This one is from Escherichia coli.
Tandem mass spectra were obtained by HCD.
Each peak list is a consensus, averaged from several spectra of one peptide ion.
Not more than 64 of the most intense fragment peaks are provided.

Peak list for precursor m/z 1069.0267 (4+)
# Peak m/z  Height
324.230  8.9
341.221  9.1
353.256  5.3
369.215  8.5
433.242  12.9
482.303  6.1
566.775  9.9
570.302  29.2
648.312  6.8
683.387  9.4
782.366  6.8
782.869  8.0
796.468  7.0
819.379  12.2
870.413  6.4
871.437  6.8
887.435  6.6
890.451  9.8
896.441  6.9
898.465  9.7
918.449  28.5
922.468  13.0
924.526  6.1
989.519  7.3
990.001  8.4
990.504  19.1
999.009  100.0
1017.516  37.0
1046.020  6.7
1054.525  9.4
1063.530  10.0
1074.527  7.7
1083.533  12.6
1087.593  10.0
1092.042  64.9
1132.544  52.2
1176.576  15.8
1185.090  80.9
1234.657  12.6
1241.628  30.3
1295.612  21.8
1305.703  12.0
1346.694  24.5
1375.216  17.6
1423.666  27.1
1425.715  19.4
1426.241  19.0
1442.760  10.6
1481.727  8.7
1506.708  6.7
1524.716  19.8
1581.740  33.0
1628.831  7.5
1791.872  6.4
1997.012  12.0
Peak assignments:
- y4, 433.242
- y5 +H, 570.302
- y6 +I, 683.387
- y7 +L, 796.468
- y8 +Q, 924.526
- y9 +Y, 1087.593
- y10 +F, 1234.657
- y11 +A, 1305.703
- y12 +H, 1442.760
- y15 2+ +NGQ, 871.437
- y18 +PGT, 1997.012
- y18 2+, 999.009
- y19 2+ +E, 1063.530
- y20 2+ +G, 1092.042
- y21 2+ +W, 1185.090
- y22 2+ +I, 1241.628
- y24 2+ +PI, 1346.694
- y25 2+ +G, 1375.216
- y26 2+ +T, 1425.715
- b5, 648.312
- b7 +GN, 819.379
- b8 +V, 918.449
- b9 +V, 1017.516
- b10 +D, 1132.544
- b10 2+, 566.775
- b11 +Y, 1295.612
- b12 +Q, 1423.666
- b13 +T, 1524.716
- b14 +G, 1581.740
- b16 +PI, 1791.872
- b16 2+, 896.441
- b18 2+ +IW, 1046.020
- b19 2+ +G, 1074.527
- y18-H2O 2+, 990.001
- y18-NH3 2+, 990.504
- y19-H2O 2+, 1054.525
- y20-NH3 2+, 1083.533
- y21-NH3 2+, 1176.576
- b13-H2O, 1506.708
- b14-H2O 2+, 782.366
- b16-H2O 2+, 887.435
- a8, 890.451
- a9, 989.519
- int PII, 324.230
- int TGPI, 369.215
- b14-H2O 2+ 13C, 782.869
Putative peptide: YVDRNGNVVDYQTGPIIWGEPGTNGQHAFYQLIHQGTK
Confidence: firm
Runners-up: n/a
PTMs: none
Elemental formula: C192H282N54O58
Monoisotopic mass: 4272.0777 Da
Explained intensity: 91%
Backbone bonds with an ion: 24 of 37
Taxon: Escherichia coli
Stretches of unproven order: Y1-N5, G6-N7, P15-I16, P21-T23, N24-Q26, Q35-K38